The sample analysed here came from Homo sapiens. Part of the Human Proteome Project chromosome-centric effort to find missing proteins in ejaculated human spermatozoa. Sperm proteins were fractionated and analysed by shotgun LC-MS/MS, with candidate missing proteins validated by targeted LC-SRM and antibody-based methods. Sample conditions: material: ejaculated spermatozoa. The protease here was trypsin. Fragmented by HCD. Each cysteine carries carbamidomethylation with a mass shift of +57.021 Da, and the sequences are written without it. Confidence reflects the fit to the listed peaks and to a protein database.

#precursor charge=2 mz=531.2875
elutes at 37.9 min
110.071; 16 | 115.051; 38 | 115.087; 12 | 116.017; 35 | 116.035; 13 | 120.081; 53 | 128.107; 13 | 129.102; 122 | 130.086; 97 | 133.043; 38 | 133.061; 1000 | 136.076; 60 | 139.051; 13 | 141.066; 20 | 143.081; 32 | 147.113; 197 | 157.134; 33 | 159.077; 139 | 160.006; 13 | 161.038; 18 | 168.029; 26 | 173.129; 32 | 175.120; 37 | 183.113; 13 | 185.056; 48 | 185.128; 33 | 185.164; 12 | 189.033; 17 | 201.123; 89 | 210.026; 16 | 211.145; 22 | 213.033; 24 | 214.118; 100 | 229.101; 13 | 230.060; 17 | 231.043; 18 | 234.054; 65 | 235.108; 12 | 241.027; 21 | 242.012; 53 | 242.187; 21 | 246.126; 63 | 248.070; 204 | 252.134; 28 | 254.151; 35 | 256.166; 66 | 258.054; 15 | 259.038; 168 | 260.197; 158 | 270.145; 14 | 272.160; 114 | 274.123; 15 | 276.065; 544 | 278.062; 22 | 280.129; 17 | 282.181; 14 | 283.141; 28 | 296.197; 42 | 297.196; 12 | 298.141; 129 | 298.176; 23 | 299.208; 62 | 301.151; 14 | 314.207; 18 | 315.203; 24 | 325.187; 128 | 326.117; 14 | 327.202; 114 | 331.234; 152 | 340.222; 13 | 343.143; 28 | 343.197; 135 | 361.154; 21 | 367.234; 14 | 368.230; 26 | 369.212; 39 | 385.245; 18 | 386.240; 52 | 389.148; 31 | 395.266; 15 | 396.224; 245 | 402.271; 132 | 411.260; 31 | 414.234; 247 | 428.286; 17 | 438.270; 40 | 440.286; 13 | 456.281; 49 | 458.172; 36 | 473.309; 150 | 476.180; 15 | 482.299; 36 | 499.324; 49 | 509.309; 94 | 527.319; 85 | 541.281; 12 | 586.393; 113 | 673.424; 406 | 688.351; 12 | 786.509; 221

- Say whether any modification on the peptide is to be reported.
  Negative.

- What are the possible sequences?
  DCLSLAAAIK (high)

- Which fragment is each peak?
  129.102: y1-H2O, 130.086: y1-NH3, 133.043: immonium C(cam), 147.113: y1, 214.118: internal AAA, 242.187: y2-H2O, 248.070: a2, 254.151: internal SLA-H2O, 256.166: internal LAA, 258.054: b2-H2O, 260.197: y2, 272.160: internal SLA, 276.065: b2, 314.207: y3-NH3, 327.202: internal LAAA, 331.234: y3, 343.197: internal SLAA, 361.154: a3, 385.245: y4-NH3, 389.148: b3, 402.271: y4, 456.281: y5-NH3, 458.172: b4-H2O, 473.309: y5, 476.180: b4, 586.393: y6, 673.424: y7, 786.509: y8

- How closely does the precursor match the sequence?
  With a calculated m/z of 531.2866, the error comes to +1.7 ppm.

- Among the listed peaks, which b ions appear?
  b2, b3 and b4.

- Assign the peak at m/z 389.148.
  Peak at m/z 389.148, assigned b3: the first 3 residues (DCL), charge 1+.